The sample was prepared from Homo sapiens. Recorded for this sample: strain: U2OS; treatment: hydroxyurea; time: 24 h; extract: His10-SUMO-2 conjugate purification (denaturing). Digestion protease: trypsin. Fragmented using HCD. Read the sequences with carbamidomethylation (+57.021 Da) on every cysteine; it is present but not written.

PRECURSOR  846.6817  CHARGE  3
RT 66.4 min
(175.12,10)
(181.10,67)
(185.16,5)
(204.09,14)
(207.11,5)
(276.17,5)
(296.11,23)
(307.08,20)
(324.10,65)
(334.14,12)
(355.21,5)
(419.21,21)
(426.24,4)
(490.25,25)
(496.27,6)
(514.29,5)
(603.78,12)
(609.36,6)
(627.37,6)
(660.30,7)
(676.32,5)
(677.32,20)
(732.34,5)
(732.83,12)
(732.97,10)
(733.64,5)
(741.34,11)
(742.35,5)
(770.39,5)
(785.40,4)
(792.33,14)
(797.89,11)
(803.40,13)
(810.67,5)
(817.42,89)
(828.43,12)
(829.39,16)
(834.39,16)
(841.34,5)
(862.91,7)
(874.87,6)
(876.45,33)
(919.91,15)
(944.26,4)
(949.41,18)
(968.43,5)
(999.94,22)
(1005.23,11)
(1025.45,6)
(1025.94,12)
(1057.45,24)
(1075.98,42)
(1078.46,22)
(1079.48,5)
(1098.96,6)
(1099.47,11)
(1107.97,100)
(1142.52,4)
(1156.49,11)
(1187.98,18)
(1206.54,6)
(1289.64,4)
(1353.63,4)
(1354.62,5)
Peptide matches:
* YCTDCDEIQFKEDGTWAPM[+15.9949]R: 99%
Calculated mass: 2537.0297 Da; Explained intensity: 59%; Protein: E3 SUMO-protein ligase PIAS1 (PIAS1, O75925); Protein's organism: Homo sapiens; Neutral mass: 2537.023 Da
Peak assignments:
ion	m/z
y1	175.12
int(FK)	276.17
a2	296.11
b2	324.10
y3-CH4SO	355.21
y3	419.21
y4-CH4SO	426.24
y4	490.25
y10++	603.78
y5	676.32
y11++	677.32
y12-H2O++	732.34
y12-NH3++	732.83
y12++	741.34
y7-CH4SO	770.39
y19+++	792.33
y13++	797.89
y7	834.39
y15++	919.91
b7	944.26
y8	949.41
y16++	999.94
y17-CH4SO++	1025.45
y17-CH4SO++ M+1	1025.94
y17++	1057.45
y18-CH4SO++	1075.98
y9	1078.46
y18-H2O++	1098.96
y18-NH3++	1099.47
y18++	1107.97
y19++	1187.98
y10	1206.54
y11	1353.63
y11 M+1	1354.62